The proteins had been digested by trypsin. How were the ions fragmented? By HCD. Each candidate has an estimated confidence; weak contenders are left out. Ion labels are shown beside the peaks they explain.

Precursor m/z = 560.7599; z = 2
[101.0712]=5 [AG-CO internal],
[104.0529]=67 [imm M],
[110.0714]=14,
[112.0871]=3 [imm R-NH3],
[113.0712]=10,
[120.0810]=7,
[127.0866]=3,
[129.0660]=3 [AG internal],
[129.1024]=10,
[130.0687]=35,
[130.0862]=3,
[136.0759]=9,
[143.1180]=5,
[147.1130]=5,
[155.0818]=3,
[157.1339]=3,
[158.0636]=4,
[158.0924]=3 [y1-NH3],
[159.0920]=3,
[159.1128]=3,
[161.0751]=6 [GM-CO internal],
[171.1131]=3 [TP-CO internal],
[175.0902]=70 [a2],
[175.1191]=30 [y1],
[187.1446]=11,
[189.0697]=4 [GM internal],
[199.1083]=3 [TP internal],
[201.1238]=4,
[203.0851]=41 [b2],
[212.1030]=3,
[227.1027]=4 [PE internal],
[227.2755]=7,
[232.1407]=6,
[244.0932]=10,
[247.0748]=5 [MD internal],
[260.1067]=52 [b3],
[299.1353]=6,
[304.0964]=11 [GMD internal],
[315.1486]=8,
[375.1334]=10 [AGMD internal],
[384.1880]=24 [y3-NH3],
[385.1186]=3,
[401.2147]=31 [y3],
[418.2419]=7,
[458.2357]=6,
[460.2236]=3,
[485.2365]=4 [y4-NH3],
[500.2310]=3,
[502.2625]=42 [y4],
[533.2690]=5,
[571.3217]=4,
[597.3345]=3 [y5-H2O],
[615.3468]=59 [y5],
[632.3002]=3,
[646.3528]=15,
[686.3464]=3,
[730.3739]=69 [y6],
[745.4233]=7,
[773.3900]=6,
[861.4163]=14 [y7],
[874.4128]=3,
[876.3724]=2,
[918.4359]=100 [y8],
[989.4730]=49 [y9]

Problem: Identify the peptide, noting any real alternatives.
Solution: MAGMDITPER (very high, 99%)